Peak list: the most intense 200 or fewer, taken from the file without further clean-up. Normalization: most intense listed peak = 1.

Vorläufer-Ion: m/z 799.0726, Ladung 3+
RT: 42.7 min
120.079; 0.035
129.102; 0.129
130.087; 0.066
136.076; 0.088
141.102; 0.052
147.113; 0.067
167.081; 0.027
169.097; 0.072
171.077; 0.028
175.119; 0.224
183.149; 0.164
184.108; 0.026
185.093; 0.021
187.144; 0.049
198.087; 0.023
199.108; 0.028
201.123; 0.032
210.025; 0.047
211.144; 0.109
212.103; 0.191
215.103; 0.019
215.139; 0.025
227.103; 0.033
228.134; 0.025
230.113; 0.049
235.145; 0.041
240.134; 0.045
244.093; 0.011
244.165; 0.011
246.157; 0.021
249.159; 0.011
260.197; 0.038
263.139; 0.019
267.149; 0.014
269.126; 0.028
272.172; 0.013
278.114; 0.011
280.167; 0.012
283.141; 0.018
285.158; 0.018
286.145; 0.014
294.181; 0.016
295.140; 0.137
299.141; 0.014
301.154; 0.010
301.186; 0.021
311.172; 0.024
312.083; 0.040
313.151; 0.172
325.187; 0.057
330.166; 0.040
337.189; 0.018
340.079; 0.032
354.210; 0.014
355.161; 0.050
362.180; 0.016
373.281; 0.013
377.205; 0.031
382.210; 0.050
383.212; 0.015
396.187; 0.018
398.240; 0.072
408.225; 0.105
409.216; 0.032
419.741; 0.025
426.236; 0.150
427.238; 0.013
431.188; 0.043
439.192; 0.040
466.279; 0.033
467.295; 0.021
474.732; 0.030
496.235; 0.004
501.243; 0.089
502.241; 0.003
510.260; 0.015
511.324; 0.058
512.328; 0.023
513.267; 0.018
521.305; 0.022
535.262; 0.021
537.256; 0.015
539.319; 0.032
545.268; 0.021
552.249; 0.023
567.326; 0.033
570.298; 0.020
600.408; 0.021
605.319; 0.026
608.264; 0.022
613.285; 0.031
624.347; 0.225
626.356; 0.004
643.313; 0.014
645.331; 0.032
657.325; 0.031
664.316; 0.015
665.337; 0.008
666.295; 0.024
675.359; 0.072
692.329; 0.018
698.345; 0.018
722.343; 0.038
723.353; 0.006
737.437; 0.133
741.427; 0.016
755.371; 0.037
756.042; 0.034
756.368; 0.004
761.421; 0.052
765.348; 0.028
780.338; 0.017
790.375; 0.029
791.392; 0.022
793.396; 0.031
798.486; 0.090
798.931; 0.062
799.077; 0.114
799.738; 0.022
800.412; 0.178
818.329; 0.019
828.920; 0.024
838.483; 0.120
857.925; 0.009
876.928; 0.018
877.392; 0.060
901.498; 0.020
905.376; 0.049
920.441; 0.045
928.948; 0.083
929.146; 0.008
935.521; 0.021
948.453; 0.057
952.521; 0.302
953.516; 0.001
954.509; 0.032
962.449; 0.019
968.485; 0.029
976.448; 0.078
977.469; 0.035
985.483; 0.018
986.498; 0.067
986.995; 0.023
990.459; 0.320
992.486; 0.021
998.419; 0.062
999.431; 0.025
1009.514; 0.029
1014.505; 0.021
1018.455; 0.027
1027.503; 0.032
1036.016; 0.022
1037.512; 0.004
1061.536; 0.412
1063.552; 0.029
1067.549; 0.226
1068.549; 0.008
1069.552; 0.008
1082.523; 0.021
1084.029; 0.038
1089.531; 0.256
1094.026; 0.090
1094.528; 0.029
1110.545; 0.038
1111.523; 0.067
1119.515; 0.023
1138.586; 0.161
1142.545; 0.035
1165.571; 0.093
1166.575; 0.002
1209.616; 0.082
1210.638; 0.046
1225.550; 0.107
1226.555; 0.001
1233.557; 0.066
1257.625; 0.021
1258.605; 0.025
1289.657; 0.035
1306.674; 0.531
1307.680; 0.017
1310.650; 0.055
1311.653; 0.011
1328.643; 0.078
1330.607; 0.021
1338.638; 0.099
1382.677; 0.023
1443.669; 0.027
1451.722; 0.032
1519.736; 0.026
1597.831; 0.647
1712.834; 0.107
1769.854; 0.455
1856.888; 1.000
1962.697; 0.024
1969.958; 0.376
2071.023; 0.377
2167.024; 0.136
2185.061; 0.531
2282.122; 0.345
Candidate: unidentified
Measured neutral mass: 2394.196 Da

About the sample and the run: Sampled organism(s): Candidatus Methylomirabilis lanthanidiphila. The study asks what gives Methylomirabilis lanthanidiphila its polygonal cell shape and identifies its surface layer (S-layer) protein. S-layer patches were enriched from an anaerobic methane-oxidizing bioreactor enrichment culture by SDS boiling and ultracentrifugation, then digested in solution and analysed by shotgun proteomics, including a check for glycosylation. Sample details: material: enriched S-layer patches from bioreactor enrichment culture; medium: nitrite mineral medium with methane; extract: S-layer enrichment (SDS boiling, ultracentrifugation). Digestion enzyme: trypsin. Acquired on Q Exactive.